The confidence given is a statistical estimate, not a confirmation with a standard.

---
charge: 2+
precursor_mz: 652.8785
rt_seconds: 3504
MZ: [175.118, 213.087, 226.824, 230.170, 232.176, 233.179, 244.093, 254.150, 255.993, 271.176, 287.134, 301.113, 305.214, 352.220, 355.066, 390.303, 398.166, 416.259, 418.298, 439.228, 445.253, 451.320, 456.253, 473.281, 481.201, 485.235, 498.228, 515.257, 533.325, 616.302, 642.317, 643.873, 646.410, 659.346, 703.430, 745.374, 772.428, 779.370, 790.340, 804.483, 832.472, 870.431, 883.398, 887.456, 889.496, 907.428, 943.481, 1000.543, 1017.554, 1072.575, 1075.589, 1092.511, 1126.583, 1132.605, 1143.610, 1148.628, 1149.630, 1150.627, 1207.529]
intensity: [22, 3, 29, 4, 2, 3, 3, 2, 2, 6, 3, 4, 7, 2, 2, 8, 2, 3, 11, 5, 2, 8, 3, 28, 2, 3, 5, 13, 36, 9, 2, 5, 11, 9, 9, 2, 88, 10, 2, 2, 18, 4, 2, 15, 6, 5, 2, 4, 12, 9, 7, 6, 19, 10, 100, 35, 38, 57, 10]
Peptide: [TMTpro]-IDIGEGQIR, probability 99%
Elemental formula: C50[13C]7H98N14[15N]2O18 | Calculated monoisotopic mass: 1303.7421 Da | Matched intensity: 42% | Cleavages seen: 8 of 8 | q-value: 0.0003
Peak identities:
- 175.118: y1
- 244.093: int GEG
- 271.176: y2-NH3
- 305.214: whole tag
- 390.303: a1
- 416.259: y3
- 418.298: b1
- 456.253: y4-NH3
- 473.281: y4
- 533.325: b2
- 642.317: y6-NH3
- 643.873: precursor-H2O++
- 646.410: b3
- 659.346: y6
- 703.430: b4
- 772.428: y7
- 804.483: a5
- 832.472: b5
- 870.431: y8-NH3
- 887.456: y8
- 889.496: b6
- 1017.554: b7

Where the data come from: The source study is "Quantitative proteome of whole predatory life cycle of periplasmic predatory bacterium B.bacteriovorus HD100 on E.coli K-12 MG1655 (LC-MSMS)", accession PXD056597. The sample was prepared from Bdellovibrio bacteriovorus HD100. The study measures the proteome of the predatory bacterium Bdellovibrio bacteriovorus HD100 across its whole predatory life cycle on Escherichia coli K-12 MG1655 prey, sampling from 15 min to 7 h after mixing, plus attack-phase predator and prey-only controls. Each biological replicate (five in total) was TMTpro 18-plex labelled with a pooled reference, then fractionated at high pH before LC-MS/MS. Recorded for this sample: strain: HD100 and K-12 MG1655; material: cell pellet; genotype: wild type; medium: Ca/HEPES buffer. Cleaved with trypsin. Run on Orbitrap Fusion Lumos.